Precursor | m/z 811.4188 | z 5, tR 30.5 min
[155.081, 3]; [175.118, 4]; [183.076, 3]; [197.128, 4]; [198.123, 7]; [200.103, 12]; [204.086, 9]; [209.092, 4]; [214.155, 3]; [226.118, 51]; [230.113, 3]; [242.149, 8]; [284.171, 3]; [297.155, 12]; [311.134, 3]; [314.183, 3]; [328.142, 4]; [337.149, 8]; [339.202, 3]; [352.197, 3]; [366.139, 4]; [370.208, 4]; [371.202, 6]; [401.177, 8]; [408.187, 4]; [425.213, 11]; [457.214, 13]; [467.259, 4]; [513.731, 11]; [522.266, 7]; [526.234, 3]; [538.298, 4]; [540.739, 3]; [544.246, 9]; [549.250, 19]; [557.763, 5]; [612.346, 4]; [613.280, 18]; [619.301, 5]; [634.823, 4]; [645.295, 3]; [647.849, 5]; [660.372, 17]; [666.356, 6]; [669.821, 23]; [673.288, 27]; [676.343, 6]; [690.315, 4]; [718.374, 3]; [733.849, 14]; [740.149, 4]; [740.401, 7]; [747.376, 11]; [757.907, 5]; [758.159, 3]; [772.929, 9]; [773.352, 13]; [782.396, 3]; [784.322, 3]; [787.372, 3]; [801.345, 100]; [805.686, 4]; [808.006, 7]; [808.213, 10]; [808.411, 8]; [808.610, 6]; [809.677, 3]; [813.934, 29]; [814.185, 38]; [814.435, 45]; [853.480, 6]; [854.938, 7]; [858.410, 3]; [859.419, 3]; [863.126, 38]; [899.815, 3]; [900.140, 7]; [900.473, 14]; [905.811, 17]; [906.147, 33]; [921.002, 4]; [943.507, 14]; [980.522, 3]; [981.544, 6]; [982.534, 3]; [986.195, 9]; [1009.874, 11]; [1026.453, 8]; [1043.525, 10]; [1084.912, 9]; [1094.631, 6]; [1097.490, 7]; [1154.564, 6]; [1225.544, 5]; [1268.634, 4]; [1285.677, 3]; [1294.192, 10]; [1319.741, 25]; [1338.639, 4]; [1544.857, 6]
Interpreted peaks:
mz,ion
198.123,int QP-CO
200.103,int QA
214.155,int QL-CO
226.118,int QP
242.149,int QL
284.171,y2
297.155,int PQA
328.142,b6-H2O(2+)
337.149,b6(2+)
339.202,int LQP
370.208,int QLQ
371.202,y3
401.177,b7(2+)
425.213,int QPQA
457.214,b4
467.259,int QLQP
513.731,b9(2+)
522.266,int PAQPQ
526.234,b5-H2O
538.298,int PQAQL
540.739,b10-NH3(2+)
544.246,b5
549.250,b10(2+)
612.346,y5
613.280,b11(2+)
645.295,a6
660.372,y11(2+)
666.356,int PQAQLQ
669.821,b12(2+)
673.288,b6
676.343,int PEAQLH
733.849,b13(2+)
740.401,y6
772.929,y13(2+)
773.352,a7
784.322,b7-NH3
801.345,b7
808.006,parent-NH3(5+)
808.213,parent-NH3(5+)+i
808.411,parent-NH3(5+)+2i
808.610,parent-NH3(5+)+3i
853.480,y7
863.126,y23(3+)
905.811,y24(3+)
906.147,y24(3+)+i
921.002,y16(2+)
943.507,y25(3+)
981.544,y8
986.195,y26(3+)
1009.874,y27(3+)
1026.453,b9
1084.912,y29(3+)
1094.631,y9
1097.490,b10
1225.544,b11
1285.677,y23-NH3(2+)
1294.192,y23(2+)
1319.741,y11
1338.639,b12
1544.857,y13
Match: RGQDSEQPQAQLQPEAQLHAPAQPQPQLQLQLQSHK 0.99
Formula: C173H278N56O57
Calculated mass: 4052.0576 Da
Precursor mass error: -0.0 ppm
Explained intensity: 72%
Measured neutral mass: 4052.058 Da

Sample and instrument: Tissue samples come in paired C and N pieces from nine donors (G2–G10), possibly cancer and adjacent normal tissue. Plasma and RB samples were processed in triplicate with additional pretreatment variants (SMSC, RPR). Protease used: trypsin. Precursor fragmentation: HCD.